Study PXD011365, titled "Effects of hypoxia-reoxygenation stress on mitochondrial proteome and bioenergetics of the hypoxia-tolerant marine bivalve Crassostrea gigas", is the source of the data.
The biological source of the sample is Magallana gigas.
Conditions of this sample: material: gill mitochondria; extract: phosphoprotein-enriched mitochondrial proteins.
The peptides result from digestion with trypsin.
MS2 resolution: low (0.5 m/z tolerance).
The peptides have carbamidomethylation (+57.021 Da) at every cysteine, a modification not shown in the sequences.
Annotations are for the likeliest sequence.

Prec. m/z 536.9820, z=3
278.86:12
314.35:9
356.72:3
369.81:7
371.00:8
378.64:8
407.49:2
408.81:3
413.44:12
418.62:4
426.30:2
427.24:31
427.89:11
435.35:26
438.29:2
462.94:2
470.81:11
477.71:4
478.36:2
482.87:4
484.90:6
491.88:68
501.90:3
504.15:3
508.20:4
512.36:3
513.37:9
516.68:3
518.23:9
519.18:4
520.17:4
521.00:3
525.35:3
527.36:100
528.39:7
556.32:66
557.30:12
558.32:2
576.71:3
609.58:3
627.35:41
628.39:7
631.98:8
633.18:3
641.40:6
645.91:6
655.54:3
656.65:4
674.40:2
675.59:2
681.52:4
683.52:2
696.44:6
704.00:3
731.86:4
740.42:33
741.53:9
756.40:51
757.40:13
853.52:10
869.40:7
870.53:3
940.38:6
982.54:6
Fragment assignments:
278.86 y5^2
314.35 y6^2
371.00 b6^2
378.64 y7^2
427.24 b7^2
435.35 y8^2
484.90 y9^2
491.88 b8^2
512.36 b4
518.23 b9-18^2
527.36 b9^2
556.32 y5
557.30 y5 M+1
627.35 y6
628.39 y6 M+1
641.40 b5
696.44 b12^2
731.86 b13^2
740.42 b6
741.53 b6 M+1
756.40 y7
757.40 y7 M+1
853.52 b7
869.40 y8
870.53 y8 M+1
982.54 b8
Leading candidate: LREIEVIEAPIQAK, secure
Modified residues: none | Calculated mass: 1607.9247 Da | Matched intensity: 77% | Cleavages seen: 8 of 13 | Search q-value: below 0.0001 | Order not shown by the fragments: L1-I4, P10-Q12